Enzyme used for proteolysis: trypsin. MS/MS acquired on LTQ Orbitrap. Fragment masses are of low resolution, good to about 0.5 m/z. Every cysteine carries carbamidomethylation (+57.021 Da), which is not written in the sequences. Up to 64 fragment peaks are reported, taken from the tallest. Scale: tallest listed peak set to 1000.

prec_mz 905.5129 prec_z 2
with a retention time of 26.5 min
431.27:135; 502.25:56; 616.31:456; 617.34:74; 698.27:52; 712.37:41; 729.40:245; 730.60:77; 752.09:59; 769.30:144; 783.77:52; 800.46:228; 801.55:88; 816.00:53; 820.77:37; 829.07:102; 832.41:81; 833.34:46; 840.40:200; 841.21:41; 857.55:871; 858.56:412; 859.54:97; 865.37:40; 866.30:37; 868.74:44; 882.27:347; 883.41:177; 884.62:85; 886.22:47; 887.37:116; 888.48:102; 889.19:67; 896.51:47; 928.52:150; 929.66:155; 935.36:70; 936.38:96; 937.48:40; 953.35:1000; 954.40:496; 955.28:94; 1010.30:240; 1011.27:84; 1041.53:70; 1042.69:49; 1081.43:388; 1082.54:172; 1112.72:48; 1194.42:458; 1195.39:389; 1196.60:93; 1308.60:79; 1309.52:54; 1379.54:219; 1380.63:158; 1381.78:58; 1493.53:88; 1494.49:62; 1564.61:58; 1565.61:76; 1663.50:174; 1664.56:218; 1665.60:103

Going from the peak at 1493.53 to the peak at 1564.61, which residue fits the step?
Gap 71.08: alanine (A), residue mass 71.04.

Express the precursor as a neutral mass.
1809.011 Da [(m/z − 1.00728) × 2].

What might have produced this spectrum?
NAASAAVLAIAGAINANAVK
Estimated probability: 99%

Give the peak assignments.
431.27: y_4; 502.25: y_5; 616.31: y_6; 617.34: y_6+i; 698.27: b_8; 712.37: y_7-NH3; 729.40: y_7; 730.60: y_7+i; 752.09: b_9-NH3; 769.30: b_9; 800.46: y_8; 801.55: y_8+i; 840.40: y_9-NH3; 841.21: y_9-NH3+i; 857.55: y_9; 858.56: y_9+i; 865.37: b_10-NH3; 882.27: b_10; 883.41: b_10+i; 896.51: precursor-H2O(2+); 928.52: y_10; 935.36: b_11-H2O; 936.38: b_11-NH3; 937.48: b_11-NH3+i; 953.35: b_11; 954.40: b_11+i; 1010.30: b_12; 1011.27: b_12+i; 1041.53: y_11; 1042.69: y_11+i; 1081.43: b_13; 1082.54: b_13+i; 1194.42: b_14; 1195.39: b_14+i; 1308.60: b_15; 1309.52: b_15+i; 1379.54: b_16; 1380.63: b_16+i; 1493.53: b_17; 1494.49: b_17+i; 1564.61: b_18